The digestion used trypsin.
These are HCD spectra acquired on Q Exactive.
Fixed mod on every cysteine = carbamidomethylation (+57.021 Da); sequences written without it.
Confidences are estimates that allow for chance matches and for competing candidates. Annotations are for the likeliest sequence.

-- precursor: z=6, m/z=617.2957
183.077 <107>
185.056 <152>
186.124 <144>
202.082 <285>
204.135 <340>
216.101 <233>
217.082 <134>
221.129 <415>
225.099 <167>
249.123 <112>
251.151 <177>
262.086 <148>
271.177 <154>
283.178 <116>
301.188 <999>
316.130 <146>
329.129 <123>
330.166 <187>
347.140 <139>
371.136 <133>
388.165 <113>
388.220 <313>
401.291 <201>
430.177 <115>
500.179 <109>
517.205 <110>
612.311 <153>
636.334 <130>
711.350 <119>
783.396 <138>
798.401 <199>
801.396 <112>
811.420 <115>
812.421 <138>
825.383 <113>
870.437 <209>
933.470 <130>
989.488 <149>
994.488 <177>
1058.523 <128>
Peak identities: b2-NH3 185.056, y2-H2O 186.124, b2 202.082, y2 204.135, int TF-CO 221.129, int SH 225.099, int TF 249.123, int LH 251.151, int TC 262.086, y3-H2O 283.178, y3 301.188, int WE 316.130, int CSV-H2O 329.129, int CSV 347.140, b3-NH3 371.136, b3 388.165, y4 388.220, b4-NH3 500.179, b4 517.205, y6 612.311, y19+++ 711.350, y8 812.421, y17++ 933.470, y18-NH3++ 989.488
First choice: SNWEAGNTFTCSVLHEGLHNHHTEKSLSHSPGK
Probability correct: 0.90
Modified residues: only the fixed ones; Calculated monoisotopic mass: 3697.7080 Da; Backbone bonds with an ion: 10 of 32; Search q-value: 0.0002; Measured neutral mass: 3697.731 Da; Order not fixed by the main ion series: S1-N2, A5-L14, H15-E16, G17-K25, S26-L27, S28-H29, G32-K33